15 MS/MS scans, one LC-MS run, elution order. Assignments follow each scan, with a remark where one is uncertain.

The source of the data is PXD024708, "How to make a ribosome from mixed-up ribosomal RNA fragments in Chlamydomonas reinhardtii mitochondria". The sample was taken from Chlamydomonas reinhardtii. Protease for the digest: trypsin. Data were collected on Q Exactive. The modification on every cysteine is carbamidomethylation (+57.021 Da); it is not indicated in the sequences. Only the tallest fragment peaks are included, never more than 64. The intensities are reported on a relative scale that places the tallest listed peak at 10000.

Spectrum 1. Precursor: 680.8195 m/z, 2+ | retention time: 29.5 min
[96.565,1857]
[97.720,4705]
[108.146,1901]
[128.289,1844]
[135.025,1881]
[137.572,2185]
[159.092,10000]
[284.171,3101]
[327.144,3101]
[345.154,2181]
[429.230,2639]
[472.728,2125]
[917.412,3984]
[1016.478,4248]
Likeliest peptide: GTWVCETDKHK
Est. probability: 90%
Intensity explained: 58% | Backbone bonds with an ion: 3 of 10 | Protein: Uncharacterized protein (CHLRE_09g395350v5, A0A2K3DD83) | Position in protein: 82-92 | Stretches of unproven order: G1-W3, C5-K9, H10-K11
Labelled peaks:
159.092,W immonium
284.171,y2
327.144,b3-18
345.154,b3
917.412,y7
1016.478,y8

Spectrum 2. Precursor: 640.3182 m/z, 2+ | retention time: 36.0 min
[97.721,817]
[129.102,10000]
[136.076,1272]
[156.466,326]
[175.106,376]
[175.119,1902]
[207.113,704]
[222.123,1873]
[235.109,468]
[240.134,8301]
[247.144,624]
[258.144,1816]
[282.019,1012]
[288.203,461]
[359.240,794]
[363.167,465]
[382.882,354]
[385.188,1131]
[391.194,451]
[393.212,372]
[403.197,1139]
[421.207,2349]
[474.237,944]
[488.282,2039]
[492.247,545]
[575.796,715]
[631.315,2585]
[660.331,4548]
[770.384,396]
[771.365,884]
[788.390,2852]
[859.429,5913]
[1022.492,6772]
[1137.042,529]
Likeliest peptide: EKYAQGDEALR
Est. probability: 99%
Intensity explained: 73% | Backbone bonds with an ion: 9 of 10 | Protein: Malic enzyme (CHLRE_06g268750v5, A0A2K3DN65) | Position in protein: 603-613 | Stretches of unproven order: G6-D7
Labelled peaks:
136.076,Y immonium
175.119,y1
207.113,internal-YA-28
235.109,internal-YA
240.134,b2-18
258.144,b2
288.203,y2
359.240,y3
363.167,internal-YAQ
393.212,a3
403.197,b3-18
421.207,b3
474.237,b4-18
488.282,y4
492.247,b4
575.796,y10^2+
631.315,prec-18^2+
660.331,y6
770.384,y7-18
771.365,y7-17
788.390,y7
859.429,y8
1022.492,y9

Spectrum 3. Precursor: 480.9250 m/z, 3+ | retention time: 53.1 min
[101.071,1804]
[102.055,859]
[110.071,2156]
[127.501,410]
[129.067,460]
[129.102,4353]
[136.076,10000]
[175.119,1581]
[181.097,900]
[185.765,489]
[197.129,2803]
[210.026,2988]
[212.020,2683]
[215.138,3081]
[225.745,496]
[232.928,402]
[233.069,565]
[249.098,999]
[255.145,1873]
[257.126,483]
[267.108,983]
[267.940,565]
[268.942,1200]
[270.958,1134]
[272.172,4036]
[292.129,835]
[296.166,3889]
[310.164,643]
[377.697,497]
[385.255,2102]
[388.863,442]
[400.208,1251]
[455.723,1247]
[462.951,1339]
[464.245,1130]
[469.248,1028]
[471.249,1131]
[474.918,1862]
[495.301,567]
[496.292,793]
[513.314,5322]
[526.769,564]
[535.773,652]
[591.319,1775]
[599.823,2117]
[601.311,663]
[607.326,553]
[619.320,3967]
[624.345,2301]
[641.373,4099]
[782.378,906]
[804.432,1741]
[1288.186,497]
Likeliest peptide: ELKEHYQQLPR
Est. probability: 99%
Intensity explained: 64% | Backbone bonds with an ion: 9 of 10 | Protein: Large ribosomal subunit protein uL30m (CHLRE_05g234659v5, A0A2K3DSP9) | Position in protein: 75-85 | Stretches of unproven order: E1-L2
Labelled peaks:
101.071,Q immonium
102.055,a1
110.071,H immonium
136.076,Y immonium
175.119,y1
215.138,a2
249.098,internal-EH-18
255.145,y2-17
257.126,internal-QQ
267.108,internal-EH
272.172,y2
292.129,internal-YQ
310.164,b5-18^2+
385.255,y3
455.723,b7-18^2+
471.249,y7^2+
474.918,prec-18^3+
495.301,y4-18
496.292,y4-17
513.314,y4
526.769,y8-18^2+
535.773,y8^2+
599.823,y9^2+
619.320,b5-18
624.345,y5-17
641.373,y5
782.378,b6-18
804.432,y6

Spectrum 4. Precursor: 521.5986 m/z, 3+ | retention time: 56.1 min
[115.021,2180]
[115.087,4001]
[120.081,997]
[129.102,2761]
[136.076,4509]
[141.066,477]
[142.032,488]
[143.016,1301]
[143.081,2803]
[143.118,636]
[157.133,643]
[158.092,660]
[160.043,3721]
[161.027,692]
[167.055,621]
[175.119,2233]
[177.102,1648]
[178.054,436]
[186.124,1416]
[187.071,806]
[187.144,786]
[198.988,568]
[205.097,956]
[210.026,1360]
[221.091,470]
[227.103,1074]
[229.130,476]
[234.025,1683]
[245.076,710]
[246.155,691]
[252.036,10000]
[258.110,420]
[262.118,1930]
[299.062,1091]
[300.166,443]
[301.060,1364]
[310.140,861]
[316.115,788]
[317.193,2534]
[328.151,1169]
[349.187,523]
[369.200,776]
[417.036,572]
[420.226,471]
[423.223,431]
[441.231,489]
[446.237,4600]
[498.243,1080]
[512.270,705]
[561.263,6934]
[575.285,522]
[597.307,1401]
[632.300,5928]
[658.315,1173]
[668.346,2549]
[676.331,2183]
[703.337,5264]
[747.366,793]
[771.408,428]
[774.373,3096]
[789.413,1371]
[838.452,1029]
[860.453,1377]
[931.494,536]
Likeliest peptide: YGKPETLAAADEAAR
Est. probability: 99%
Intensity explained: 57% | Backbone bonds with an ion: 12 of 14 | Protein: Uncharacterized protein (CHLRE_10g461650v5, A0A2K3DBX4) | Position in protein: 190-204 | Stretches of unproven order: Y1-G2, D11-E12
Labelled peaks:
115.087,internal-AA-28
136.076,Y immonium
143.081,internal-AA
158.092,y1-17
175.119,y1
186.124,internal-GK
187.071,internal-AD
221.091,b2
227.103,internal-PE
229.130,y2-17
245.076,internal-DE
246.155,y2
258.110,internal-AAD
300.166,y3-17
310.140,internal-PET-18
316.115,internal-ADE
317.193,y3
328.151,internal-PET
349.187,b3
441.231,internal-PETL
446.237,b4
512.270,internal-PETLA
561.263,y5
575.285,b5
632.300,y6
658.315,b6-18
676.331,b6
703.337,y7
771.408,b7-18
774.373,y8
789.413,b7
860.453,b8
931.494,b9
Likely interfering peptide: GFGLAVEHGR (2+, m/z 521.77): b2 205.097, b3 262.118, y3 369.200, y4 498.243, y5 597.307, y6 668.346, y8 838.452

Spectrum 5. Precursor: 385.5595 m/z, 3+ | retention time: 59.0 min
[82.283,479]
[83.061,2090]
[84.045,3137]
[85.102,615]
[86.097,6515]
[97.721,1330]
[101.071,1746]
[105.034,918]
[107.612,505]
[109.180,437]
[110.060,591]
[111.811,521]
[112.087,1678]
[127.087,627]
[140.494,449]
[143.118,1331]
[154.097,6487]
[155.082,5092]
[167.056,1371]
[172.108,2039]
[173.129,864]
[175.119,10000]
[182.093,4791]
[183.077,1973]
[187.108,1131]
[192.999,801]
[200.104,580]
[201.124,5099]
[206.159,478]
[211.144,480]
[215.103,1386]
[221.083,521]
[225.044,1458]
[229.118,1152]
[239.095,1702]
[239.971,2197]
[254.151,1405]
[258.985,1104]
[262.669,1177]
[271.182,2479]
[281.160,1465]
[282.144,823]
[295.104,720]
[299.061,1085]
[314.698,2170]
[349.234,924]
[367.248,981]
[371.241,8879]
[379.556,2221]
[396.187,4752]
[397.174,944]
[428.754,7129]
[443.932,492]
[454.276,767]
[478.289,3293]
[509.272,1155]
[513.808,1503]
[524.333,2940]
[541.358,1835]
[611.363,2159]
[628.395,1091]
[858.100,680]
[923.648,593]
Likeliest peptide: QAVDISPLRR
Est. probability: 99%
Intensity explained: 71% | Backbone bonds with an ion: 7 of 9 | Protein: Small ribosomal subunit protein uS7 domain-containing protein (CHLRE_06g290950v5, A0A2K3DQA6) | Position in protein: 126-135 | Stretches of unproven order: P7-R9
Labelled peaks:
84.045,Q-17 immonium
86.097,L/I immonium
101.071,a1
112.087,R-17 immonium
172.108,a2
173.129,internal-IS-28
175.119,y1
182.093,b2-18
183.077,b2-17
187.108,internal-VD-28
200.104,b2
201.124,internal-IS
211.144,internal-PL
215.103,internal-VD
229.118,internal-DI
262.669,y4-17^2+
271.182,y4^2+
281.160,b3-18
282.144,b3-17
314.698,y5^2+
367.248,internal-PLR
371.241,y6^2+
379.556,prec-18^3+
396.187,b4-18
397.174,b4-17
428.754,y7^2+
454.276,internal-SPLR
478.289,y8^2+
509.272,b5-18
513.808,y9^2+
524.333,y4-17
541.358,y4
611.363,y5-17
628.395,y5

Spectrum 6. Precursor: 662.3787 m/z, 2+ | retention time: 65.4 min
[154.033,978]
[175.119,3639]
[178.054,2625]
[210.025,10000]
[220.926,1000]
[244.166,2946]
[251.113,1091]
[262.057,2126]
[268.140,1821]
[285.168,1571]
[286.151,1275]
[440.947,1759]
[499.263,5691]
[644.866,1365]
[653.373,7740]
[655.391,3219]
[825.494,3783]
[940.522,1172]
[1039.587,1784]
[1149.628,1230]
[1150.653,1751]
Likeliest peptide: QRVDGLPGVVQR
Est. probability: 90%
Intensity explained: 56% | Backbone bonds with an ion: 5 of 11 | Protein: Uncharacterized protein (CHLRE_07g348850v5, A0A2K3DL58) | Position in protein: 143-154 | Stretches of unproven order: Q1-R2, G5-L6, P7-Q11
Labelled peaks:
175.119,y1
268.140,b2-17
285.168,b2
286.151,y2-17
499.263,b4
653.373,prec-18^2+
655.391,y6
825.494,y8
940.522,y9
1039.587,y10
1149.628,b11

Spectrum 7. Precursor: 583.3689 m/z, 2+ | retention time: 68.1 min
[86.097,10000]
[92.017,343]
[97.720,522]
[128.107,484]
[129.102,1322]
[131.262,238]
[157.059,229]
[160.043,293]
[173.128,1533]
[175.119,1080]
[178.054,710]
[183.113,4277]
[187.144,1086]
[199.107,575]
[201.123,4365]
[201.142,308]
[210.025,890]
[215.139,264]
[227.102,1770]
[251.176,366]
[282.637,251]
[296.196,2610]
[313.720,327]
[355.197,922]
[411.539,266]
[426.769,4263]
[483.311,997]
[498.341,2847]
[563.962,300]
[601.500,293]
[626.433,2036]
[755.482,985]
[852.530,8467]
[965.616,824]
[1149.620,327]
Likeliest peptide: VTLPEKPLIR
Est. probability: 99%
Intensity explained: 87% | Backbone bonds with an ion: 6 of 9 | Protein: Small ribosomal subunit protein mS23 (CHLRE_12g530500v5, A8IW03) | Position in protein: 56-65 | Stretches of unproven order: V1-T2, P7-I9
Labelled peaks:
86.097,L/I immonium
173.128,a2
175.119,y1
183.113,b2-18
187.144,internal-TL-28
199.107,internal-PE-28
201.123,b2
215.139,internal-TL
227.102,internal-PE
296.196,b3-18
313.720,y5^2+
355.197,internal-PEK
426.769,y7^2+
483.311,y8^2+
498.341,y4
626.433,y5
755.482,y6
852.530,y7
965.616,y8

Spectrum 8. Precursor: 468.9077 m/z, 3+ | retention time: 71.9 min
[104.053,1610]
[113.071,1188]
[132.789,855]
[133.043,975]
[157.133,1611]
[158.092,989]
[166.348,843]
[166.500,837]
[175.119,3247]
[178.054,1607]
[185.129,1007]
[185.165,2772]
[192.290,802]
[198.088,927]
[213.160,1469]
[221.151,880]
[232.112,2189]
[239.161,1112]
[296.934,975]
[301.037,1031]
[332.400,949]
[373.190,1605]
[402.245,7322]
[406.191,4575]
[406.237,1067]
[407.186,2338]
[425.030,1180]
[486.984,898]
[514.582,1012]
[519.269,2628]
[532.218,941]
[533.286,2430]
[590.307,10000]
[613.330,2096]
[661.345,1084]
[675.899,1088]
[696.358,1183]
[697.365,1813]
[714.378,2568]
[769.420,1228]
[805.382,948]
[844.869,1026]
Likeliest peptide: IVCVGAGSAGMGVAR
Est. probability: 99%
Intensity explained: 44% | Backbone bonds with an ion: 7 of 14 | Protein: Malic enzyme (CHLRE_06g268750v5, A0A2K3DN65) | Position in protein: 362-376 | Stretches of unproven order: I1-V2, V4-S8, G12-A14
Labelled peaks:
104.053,M immonium
133.043,C(cam) immonium
158.092,y1-17
175.119,y1
185.165,a2
213.160,b2
373.190,b3
402.245,y4
533.286,y5
590.307,y6
661.345,y7

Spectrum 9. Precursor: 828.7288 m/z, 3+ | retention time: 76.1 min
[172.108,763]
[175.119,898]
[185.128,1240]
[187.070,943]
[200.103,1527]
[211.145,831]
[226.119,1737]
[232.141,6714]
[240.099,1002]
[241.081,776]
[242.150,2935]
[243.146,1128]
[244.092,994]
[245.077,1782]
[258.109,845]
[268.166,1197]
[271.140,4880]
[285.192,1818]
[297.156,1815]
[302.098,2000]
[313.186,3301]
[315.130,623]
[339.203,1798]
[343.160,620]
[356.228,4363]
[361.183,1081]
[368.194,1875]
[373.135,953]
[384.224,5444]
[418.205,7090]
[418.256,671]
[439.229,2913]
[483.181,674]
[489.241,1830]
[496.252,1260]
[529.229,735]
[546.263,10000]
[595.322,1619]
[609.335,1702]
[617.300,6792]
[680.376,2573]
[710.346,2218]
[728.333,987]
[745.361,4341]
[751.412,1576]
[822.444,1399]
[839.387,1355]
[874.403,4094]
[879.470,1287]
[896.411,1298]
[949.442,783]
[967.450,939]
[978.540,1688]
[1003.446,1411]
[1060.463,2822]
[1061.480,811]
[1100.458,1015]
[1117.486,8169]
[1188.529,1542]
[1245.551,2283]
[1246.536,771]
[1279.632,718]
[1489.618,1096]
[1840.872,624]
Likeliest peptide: EDQQQQEQQQLERAKPESER
Est. probability: 60%
Lower-ranked matches: another sequence or form (confidence 40%)
Labelled peaks:
175.119,y1
245.077,b2
373.135,b3
483.181,b4-18
617.300,y5

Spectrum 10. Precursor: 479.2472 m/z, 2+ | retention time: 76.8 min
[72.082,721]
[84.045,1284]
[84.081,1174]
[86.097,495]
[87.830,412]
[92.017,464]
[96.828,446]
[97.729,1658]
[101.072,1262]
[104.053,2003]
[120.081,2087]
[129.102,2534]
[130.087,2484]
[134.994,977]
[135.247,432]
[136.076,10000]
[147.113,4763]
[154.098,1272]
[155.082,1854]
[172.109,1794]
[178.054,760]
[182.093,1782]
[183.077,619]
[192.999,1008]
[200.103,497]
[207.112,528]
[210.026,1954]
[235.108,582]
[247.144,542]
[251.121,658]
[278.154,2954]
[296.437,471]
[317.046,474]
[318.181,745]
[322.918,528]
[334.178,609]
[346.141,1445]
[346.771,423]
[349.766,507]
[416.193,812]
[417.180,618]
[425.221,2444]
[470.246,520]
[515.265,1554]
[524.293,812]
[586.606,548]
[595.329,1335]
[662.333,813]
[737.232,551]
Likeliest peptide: QAYAVFMK
Est. probability: 99%
Intensity explained: 76% | Backbone bonds with an ion: 6 of 7 | Protein: Large ribosomal subunit protein uL4 C-terminal domain-containing protein (CHLRE_09g397697v5, A8J0I0) | Position in protein: 50-57 | Stretches of unproven order: Q1-A2
Labelled peaks:
72.082,V immonium
84.045,Q-17 immonium
84.081,K-17 immonium
101.072,a1
104.053,M immonium
120.081,F immonium
129.102,y1-18
130.087,y1-17
136.076,Y immonium
147.113,y1
172.109,a2
182.093,b2-18
183.077,b2-17
200.103,b2
207.112,internal-AY-28
235.108,internal-AY
247.144,internal-VF
278.154,y2
318.181,internal-AVF
334.178,internal-YAV
346.141,b3-17
416.193,b4-18
417.180,b4-17
425.221,y3
470.246,prec-18^2+
515.265,b5-18
524.293,y4
595.329,y5
662.333,b6-18

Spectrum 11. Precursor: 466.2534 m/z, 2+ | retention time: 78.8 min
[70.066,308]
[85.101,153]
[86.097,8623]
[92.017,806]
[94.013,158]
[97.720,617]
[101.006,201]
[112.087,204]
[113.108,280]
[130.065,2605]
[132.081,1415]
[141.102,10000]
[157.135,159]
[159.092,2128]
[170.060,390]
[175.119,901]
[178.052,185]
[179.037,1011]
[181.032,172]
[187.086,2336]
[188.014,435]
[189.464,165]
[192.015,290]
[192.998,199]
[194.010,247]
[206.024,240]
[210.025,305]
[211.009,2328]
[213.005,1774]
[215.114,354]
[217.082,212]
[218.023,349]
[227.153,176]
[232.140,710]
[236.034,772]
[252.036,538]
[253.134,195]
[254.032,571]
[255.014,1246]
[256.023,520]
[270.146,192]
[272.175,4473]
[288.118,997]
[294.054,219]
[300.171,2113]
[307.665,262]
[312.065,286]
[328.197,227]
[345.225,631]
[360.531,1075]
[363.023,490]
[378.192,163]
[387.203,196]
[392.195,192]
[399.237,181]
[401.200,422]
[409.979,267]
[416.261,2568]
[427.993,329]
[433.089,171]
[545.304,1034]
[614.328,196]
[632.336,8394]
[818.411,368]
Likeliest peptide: LWSEALGR
Est. probability: 99%
Intensity explained: 50% | Backbone bonds with an ion: 7 of 7 | Protein: Mitochondrial ribosomal protein L28 (CHLRE_13g579150v5, A0A2K3D077) | Position in protein: 64-71 | Stretches of unproven order: none
Labelled peaks:
86.097,L/I immonium
112.087,R-17 immonium
159.092,W immonium
175.119,y1
215.114,y2-17
217.082,internal-SE
232.140,y2
272.175,a2
288.118,internal-SEA
300.171,b2
307.665,y6-18^2+
328.197,y3-17
345.225,y3
387.203,b3
399.237,y4-17
401.200,y7-17^2+
416.261,y4
545.304,y5
614.328,y6-18
632.336,y6
818.411,y7

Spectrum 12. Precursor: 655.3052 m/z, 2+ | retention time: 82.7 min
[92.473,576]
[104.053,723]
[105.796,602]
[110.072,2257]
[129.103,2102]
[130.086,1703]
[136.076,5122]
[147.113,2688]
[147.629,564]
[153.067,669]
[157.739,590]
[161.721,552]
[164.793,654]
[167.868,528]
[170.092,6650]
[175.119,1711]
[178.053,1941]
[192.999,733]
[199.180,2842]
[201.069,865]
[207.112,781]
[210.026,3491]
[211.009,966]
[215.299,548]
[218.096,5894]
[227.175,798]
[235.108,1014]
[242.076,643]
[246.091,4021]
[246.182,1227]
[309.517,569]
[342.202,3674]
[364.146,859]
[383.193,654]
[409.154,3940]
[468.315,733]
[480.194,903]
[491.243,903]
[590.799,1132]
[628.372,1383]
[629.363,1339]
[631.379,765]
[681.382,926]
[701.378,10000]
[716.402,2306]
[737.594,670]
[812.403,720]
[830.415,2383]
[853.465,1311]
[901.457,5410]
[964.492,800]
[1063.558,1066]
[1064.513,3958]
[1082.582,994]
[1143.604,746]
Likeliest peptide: NMYAEPLGAGMR
Est. probability: 99%
Intensity explained: 47% | Backbone bonds with an ion: 6 of 11 | Protein: Pyruvate dehydrogenase E1 component subunit alpha (CHLRE_07g337650v5, A0A2K3DKC3) | Position in protein: 367-378 | Stretches of unproven order: N1-M2, P6-L7, G8-M11
Labelled peaks:
104.053,M immonium
136.076,Y immonium
175.119,y1
207.112,internal-YA-28
218.096,a2
235.108,internal-YA
246.091,b2
409.154,b3
480.194,b4
491.243,y5
701.378,y7
812.403,y8-18
830.415,y8
901.457,y9
1064.513,y10

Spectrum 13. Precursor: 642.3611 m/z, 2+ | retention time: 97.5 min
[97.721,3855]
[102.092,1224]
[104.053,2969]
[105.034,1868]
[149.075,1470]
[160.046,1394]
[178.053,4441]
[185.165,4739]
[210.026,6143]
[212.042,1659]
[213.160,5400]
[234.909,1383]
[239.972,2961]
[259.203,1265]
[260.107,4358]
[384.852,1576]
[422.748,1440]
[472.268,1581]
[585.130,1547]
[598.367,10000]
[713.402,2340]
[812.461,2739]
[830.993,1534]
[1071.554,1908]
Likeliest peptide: LVMQVDPNLVR
Est. probability: 90%
Intensity explained: 46% | Backbone bonds with an ion: 3 of 10 | Protein: Dynamin-type G domain-containing protein (CHLRE_10g433050v5, A0A2K3DA00) | Position in protein: 234-244 | Stretches of unproven order: L1-V2, M3-Q4, V5-D6, P7-R11
Labelled peaks:
104.053,M immonium
185.165,a2
213.160,b2
260.107,internal-MQ
598.367,y5
812.461,y7
1071.554,y9

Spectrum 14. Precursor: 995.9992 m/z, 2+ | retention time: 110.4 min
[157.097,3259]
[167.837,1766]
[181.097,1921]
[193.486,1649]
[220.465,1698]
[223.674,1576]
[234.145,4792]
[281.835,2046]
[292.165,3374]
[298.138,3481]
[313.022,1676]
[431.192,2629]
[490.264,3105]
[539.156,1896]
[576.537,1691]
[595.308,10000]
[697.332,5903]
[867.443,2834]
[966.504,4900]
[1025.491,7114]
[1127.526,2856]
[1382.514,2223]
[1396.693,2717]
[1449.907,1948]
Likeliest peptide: GVLPAEYHVPAFDPTYKS
Est. probability: 90%
Intensity explained: 70% | Backbone bonds with an ion: 5 of 17 | Protein: Pyruvate dehydrogenase E1 component subunit alpha (CHLRE_07g337650v5, A0A2K3DKC3) | Position in protein: 379-396 | Stretches of unproven order: G1-V2, L3-H8, P10-D13, P14-Y16, K17-S18
Labelled peaks:
157.097,b2
234.145,y2
292.165,internal-YK
298.138,internal-PAE
431.192,internal-PAFD
490.264,internal-PTYK
595.308,y5
697.332,internal-PAEYHV
867.443,b8
966.504,b9
1025.491,y9
1396.693,b13

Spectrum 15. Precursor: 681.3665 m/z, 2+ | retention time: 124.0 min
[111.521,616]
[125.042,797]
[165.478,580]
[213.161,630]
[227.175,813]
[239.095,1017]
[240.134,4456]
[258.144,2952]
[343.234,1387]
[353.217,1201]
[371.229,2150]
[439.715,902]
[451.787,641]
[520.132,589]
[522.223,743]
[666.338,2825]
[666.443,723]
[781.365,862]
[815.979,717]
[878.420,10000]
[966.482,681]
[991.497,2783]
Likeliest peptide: ASVILPDFIACR
Est. probability: 90%
Intensity explained: 81% | Backbone bonds with an ion: 5 of 11 | Protein: Small ribosomal subunit protein uS19c (CHLRE_08g375250v5, A0A2K3DHN0) | Position in protein: 50-61 | Stretches of unproven order: A1-V3, F8-R12
Labelled peaks:
213.161,internal-VI
227.175,internal-IL
240.134,b3-18
258.144,b3
343.234,a4
353.217,b4-18
371.229,b4
439.715,y7^2+
666.338,y5
781.365,y6
878.420,y7
991.497,y8